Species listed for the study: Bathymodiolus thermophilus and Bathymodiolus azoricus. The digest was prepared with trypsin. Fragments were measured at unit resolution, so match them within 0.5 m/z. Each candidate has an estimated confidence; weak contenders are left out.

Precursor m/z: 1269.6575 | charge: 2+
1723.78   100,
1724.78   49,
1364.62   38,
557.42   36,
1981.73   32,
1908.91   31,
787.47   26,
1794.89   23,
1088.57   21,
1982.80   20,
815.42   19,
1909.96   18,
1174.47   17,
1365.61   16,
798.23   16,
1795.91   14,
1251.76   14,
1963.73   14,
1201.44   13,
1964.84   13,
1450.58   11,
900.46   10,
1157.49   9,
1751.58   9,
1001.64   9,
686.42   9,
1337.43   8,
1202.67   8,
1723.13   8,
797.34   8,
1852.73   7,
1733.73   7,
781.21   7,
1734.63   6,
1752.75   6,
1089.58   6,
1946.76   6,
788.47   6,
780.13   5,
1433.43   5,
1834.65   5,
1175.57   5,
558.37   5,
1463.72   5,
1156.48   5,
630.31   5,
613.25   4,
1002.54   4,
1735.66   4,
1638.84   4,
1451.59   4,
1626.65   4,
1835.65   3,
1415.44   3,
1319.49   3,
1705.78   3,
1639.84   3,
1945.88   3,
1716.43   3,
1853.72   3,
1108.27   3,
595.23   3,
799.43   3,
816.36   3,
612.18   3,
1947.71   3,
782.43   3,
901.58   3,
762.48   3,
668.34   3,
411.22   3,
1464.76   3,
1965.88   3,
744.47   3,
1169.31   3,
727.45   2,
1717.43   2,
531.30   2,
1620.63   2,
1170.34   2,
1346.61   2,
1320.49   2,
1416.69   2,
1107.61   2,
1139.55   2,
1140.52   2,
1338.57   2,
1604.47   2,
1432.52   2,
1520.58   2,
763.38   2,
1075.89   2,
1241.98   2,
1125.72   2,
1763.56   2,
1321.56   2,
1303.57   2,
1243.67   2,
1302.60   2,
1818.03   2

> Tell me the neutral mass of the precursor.
The neutral mass is 2537.300 Da, from (m/z − 1.00728) × 2.

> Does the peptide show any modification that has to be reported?
No, there is none to report.

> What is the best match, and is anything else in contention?
1. NSSIEVNAPYVYLSTLTEPLAEK: almost certain, 99%

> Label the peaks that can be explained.
- y5, 557.42
- y6, 686.42
- y7, 787.47
- y8, 900.46
- y9, 1001.64
- y10, 1088.57
- y11, 1201.44
- y12, 1364.62
- y13, 1463.72
- y14, 1626.65
- y15, 1723.78
- y16, 1794.89
- y17, 1908.91
- b5, 531.30
- b6, 630.31
- b7, 744.47
- b8, 815.42
- b11, 1174.47
- b12, 1337.43
- b13, 1450.58
- b15, 1638.84
- b16, 1751.58
- b17, 1852.73
- b18, 1981.73
- y6-18, 668.34
- y12-18, 1346.61
- y15-18, 1705.78
- b6-18, 612.18
- b6-17, 613.25
- b8-18, 797.34
- b8-17, 798.23
- b11-18, 1156.48
- b11-17, 1157.49
- b12-18, 1319.49
- b13-18, 1432.52
- b14-17, 1520.58
- b15-18, 1620.63
- b16-18, 1733.73
- b18-18, 1963.73
- y5+i, 558.37
- y7+i, 788.47
- b8+i, 816.36
- y8+i, 901.58
- y9+i, 1002.54
- y10+i, 1089.58
- b11+i, 1175.57
- b12+i, 1338.57
- y12+i, 1365.61
- b13+i, 1451.59
- y13+i, 1464.76
- b15+i, 1639.84
- y15+i, 1724.78
- b16+i, 1752.75
- y16+i, 1795.91
- b17+i, 1853.72
- y17+i, 1909.96
- b18+i, 1982.80